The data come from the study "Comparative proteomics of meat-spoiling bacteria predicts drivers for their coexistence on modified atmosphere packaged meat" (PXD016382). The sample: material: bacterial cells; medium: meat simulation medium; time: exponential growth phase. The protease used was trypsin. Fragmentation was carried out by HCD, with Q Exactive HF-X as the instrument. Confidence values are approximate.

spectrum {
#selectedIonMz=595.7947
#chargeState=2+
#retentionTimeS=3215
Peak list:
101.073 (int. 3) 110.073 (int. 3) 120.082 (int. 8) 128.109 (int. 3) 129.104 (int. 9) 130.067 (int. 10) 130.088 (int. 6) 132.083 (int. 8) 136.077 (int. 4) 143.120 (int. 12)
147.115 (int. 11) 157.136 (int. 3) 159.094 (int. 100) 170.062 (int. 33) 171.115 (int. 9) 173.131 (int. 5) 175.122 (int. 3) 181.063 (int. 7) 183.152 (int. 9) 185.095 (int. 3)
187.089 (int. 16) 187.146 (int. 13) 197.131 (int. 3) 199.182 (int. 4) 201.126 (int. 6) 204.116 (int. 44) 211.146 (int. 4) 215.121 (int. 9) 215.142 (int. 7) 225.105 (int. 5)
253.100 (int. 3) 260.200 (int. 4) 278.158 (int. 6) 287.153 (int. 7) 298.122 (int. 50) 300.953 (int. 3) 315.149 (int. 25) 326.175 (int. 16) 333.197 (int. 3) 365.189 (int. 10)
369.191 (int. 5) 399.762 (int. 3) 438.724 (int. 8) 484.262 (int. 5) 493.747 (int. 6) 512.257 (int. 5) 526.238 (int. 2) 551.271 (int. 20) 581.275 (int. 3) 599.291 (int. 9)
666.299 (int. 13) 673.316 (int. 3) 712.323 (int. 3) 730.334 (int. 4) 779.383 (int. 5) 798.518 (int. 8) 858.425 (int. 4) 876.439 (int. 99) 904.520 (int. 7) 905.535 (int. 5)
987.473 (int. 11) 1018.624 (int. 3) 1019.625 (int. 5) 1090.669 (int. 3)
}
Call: WQPIDWSMK
ID confidence: 0.99
Mods: none
Elemental formula: C56H79N13O14S
Theoretical neutral mass: 1189.5590 Da
Mass error: +13.3 ppm
Matched intensity: 61%
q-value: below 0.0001
Residues whose order the peaks leave open: W1-Q2
Annotated peaks:
ion	m/z
y1	147.115
y2	278.158
y3	365.189
y4	551.271
y5	666.299
y6	779.383
y7	876.439
y7^2	438.724
b2	315.149
y1-H2O	129.104
y1-NH3	130.088
y7-H2O	858.425
y8-NH3	987.473
y8-H2O^2	493.747
b2-NH3	298.122
a2	287.153
PI-CO internal	183.152
PI internal	211.146
PID internal	326.175
PIDW internal	512.257
PIDWS internal	599.291
PIDWSM internal	730.334
immonium Q	101.073
immonium W	159.094